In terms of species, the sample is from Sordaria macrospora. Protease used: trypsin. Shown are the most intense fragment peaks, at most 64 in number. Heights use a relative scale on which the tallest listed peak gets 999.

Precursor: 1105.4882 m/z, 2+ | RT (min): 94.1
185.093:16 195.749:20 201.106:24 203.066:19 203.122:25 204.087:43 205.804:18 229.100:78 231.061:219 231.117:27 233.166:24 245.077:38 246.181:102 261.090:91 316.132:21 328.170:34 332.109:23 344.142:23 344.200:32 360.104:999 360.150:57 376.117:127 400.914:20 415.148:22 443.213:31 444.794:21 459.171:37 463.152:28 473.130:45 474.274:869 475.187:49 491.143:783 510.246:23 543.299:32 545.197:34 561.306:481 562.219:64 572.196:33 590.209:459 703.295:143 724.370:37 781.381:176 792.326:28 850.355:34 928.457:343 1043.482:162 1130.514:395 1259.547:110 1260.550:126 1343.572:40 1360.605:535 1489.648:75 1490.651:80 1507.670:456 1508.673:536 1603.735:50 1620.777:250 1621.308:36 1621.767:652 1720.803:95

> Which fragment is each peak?
246.181 is y2 +VK, 474.274 is y4 +PM, 561.306 is y5 +S, 724.370 is y6 +Y, 781.381 is y7 +G, 928.457 is y8 +F, 1043.482 is y9 +D, 1130.514 is y10 +S, 1259.547 is y11 +E, 1360.605 is y12 +T, 1507.670 is y13 +F, 1620.777 is y14 +L, 231.061 is b2 +DD, 360.104 is b3 +E, 491.143 is b4 +M, 590.209 is b5 +V, 703.295 is b6 +L, 850.355 is b7 +F, 543.299 is y5-H2O, 1343.572 is y12-NH3, 1489.648 is y13-H2O, 1490.651 is y13-NH3, 1603.735 is y14-NH3, 473.130 is b4-H2O, 572.196 is b5-H2O, 203.066 is a2, 332.109 is a3, 562.219 is a5, 185.093 is int SP, 201.106 is int PM-CO, 203.122 is int MV-CO, 229.100 is int PM, 231.117 is int MV, 245.077 is int DE, 261.090 is int EM, 316.132 is int SPM, 328.170 is int PMV, 344.200 is int MVL, 376.117 is int DEM, 475.187 is int DEMV, 1260.550 is y11 M+1, 1508.673 is y13 M+1

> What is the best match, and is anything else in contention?
- DDEMVLFTESDFGYSPMVK (confident)

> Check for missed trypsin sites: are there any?
No missed cleavages.

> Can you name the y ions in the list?
y2, y4, y5, y6, y7, y8, y9, y10, y11, y12, y13 and y14.